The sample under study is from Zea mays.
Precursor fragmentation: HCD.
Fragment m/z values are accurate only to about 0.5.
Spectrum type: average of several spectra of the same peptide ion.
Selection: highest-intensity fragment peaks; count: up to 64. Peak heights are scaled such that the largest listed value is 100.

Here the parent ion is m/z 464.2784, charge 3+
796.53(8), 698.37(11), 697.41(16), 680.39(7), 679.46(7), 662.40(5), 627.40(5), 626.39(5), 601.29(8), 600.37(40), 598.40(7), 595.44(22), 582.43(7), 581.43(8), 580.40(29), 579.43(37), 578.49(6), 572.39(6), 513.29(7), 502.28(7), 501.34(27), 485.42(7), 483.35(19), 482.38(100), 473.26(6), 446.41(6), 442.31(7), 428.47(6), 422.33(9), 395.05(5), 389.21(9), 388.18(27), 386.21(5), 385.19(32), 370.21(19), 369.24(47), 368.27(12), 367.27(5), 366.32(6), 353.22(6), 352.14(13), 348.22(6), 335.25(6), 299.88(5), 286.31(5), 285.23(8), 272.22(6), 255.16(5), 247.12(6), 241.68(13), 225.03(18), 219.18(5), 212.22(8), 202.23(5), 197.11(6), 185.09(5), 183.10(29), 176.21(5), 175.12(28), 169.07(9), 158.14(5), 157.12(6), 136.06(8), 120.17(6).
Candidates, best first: {"SHYLVPVLPPIR": "very strong, 99%"}
Mods: none; Monoisotopic mass: 1389.8133 Da; Explained intensity: 50%
Marked peaks: y1 at 175.12, y3 at 385.19, y4 at 482.38, y4++ at 241.68, y5 at 595.44, b2 at 225.03, b3 at 388.18, b4 at 501.34, b5 at 600.37, b6 at 697.41, b7 at 796.53, y1-H2O at 157.12, y3-NH3 at 368.27, a2 at 197.11, imm Y at 136.06, y3 isotope at 386.21, b3 isotope at 389.21, y4 isotope at 483.35, b4 isotope at 502.28, b5 isotope at 601.29